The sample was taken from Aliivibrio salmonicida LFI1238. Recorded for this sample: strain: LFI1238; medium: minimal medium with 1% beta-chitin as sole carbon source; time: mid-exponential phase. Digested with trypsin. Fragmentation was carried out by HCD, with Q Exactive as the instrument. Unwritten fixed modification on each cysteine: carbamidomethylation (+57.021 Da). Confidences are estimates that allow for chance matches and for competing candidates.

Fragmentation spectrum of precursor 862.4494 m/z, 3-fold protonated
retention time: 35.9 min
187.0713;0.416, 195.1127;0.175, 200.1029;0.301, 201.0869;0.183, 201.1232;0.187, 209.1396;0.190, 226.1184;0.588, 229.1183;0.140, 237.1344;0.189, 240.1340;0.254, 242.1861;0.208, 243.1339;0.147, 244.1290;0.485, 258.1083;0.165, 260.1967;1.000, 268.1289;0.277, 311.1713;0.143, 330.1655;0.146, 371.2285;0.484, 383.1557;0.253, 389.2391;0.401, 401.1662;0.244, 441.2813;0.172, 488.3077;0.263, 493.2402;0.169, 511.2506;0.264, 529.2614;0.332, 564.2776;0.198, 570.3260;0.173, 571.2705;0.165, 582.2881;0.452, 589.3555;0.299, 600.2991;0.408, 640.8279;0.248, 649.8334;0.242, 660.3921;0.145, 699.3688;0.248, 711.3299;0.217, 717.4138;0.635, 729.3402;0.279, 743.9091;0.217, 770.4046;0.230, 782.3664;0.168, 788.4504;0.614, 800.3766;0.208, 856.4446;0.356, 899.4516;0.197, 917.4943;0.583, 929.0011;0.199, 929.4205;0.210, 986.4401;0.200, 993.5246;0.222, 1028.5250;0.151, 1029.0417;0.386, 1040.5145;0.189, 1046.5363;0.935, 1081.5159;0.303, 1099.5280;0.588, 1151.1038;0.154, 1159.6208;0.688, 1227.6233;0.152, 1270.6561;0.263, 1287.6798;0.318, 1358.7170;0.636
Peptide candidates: {"EGVDKAEAEGLKAQLEEAGATVEIK": "99%"}
Modified residues: none | Precursor mass error: +1.2 ppm | Cleavages seen: 21 of 24 | Protein: Large ribosomal subunit protein bL12 (rplL, B6ENR4)
Marked peaks:
187.0713;0.416 [b(2)+], 195.1127;0.175 [n/a], 200.1029;0.301 [internal AQ], 201.0869;0.183 [internal AE], 201.1232;0.187 [internal TV], 209.1396;0.190 [n/a], 226.1184;0.588 [n/a], 229.1183;0.140 [internal VE], 237.1344;0.189 [n/a], 240.1340;0.254 [n/a], 242.1861;0.208 [y(2)-H2O+], 243.1339;0.147 [internal LE], 244.1290;0.485 [internal DK], 258.1083;0.165 [internal AEG], 260.1967;1.000 [y(2)+], 268.1289;0.277 [b(3)-H2O+], 311.1713;0.143 [n/a], 330.1655;0.146 [internal TVE], 371.2285;0.484 [y(3)-H2O+], 383.1557;0.253 [b(4)-H2O+], 389.2391;0.401 [y(3)+], 401.1662;0.244 [b(4)+], 441.2813;0.172 [internal LKAQ], 488.3077;0.263 [y(4)+], 493.2402;0.169 [n/a], 511.2506;0.264 [b(5)-H2O+], 529.2614;0.332 [b(5)+], 564.2776;0.198 [n/a], 570.3260;0.173 [n/a], 571.2705;0.165 [n/a], 582.2881;0.452 [b(6)-H2O+], 589.3555;0.299 [y(5)+], 600.2991;0.408 [b(6)+], 640.8279;0.248 [b(13)-H2O++], 649.8334;0.242 [b(13)++], 660.3921;0.145 [y(6)+], 699.3688;0.248 [n/a], 711.3299;0.217 [b(7)-H2O+], 717.4138;0.635 [y(7)+], 729.3402;0.279 [b(7)+], 743.9091;0.217 [y(14)++], 770.4046;0.230 [b(15)++], 782.3664;0.168 [b(8)-H2O+], 788.4504;0.614 [y(8)+], 800.3766;0.208 [b(8)+], 856.4446;0.356 [precursor-H2O+++], 899.4516;0.197 [b(17)++], 917.4943;0.583 [y(9)+], 929.0011;0.199 [y(18)++], 929.4205;0.210 [b(9)+], 986.4401;0.200 [b(10)+], 993.5246;0.222 [y(19)++], 1028.5250;0.151 [y(10)-H2O+], 1029.0417;0.386 [y(20)++], 1040.5145;0.189 [b(21)-H2O++], 1046.5363;0.935 [y(10)+], 1081.5159;0.303 [b(11)-H2O+], 1099.5280;0.588 [b(11)+], 1151.1038;0.154 [n/a], 1159.6208;0.688 [y(11)+], 1227.6233;0.152 [b(12)+], 1270.6561;0.263 [y(12)-NH3+], 1287.6798;0.318 [y(12)+], 1358.7170;0.636 [y(13)+]